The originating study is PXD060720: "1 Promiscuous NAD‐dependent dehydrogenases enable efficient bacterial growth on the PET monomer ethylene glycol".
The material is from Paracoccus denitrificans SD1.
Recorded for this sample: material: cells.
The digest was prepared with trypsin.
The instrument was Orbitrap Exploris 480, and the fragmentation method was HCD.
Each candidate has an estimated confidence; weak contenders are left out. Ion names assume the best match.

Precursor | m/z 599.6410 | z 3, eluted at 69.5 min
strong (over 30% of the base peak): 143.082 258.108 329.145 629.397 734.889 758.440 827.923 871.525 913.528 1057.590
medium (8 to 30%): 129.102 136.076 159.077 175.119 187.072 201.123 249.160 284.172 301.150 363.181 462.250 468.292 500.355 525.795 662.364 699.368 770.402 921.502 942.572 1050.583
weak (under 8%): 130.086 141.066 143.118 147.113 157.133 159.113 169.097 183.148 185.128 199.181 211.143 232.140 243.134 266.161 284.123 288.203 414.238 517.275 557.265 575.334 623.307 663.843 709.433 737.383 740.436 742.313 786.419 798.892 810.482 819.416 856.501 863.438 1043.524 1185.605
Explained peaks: {"129.102": "y1-H2O", "130.086": "y1-NH3", "143.082": "b2", "147.113": "y1", "157.133": "int. LA-CO", "159.077": "int. AD-CO", "185.128": "int. LA", "187.072": "int. AD", "258.108": "b3", "266.161": "y2-H2O", "284.172": "y2", "301.150": "a4", "329.145": "b4", "468.292": "y4", "525.795": "y10++", "663.843": "y12++", "699.368": "y13++", "709.433": "y7", "734.889": "y14++", "770.402": "y15++", "827.923": "y16++", "856.501": "y8", "863.438": "y17++", "913.528": "y9", "1050.583": "y10"}
Top candidate: AADAAAEFHGFAAVLAHK
P(correct): 0.99
Modified residues: none
Monoisotopic mass: 1795.9006 Da
Precursor error: +0.3 ppm
Explained intensity: 51%
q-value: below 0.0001
Protein: NAD(P) transhydrogenase subunit beta (Pden_4047, A1B9B9)
Location: 117-134
Species: Paracoccus denitrificans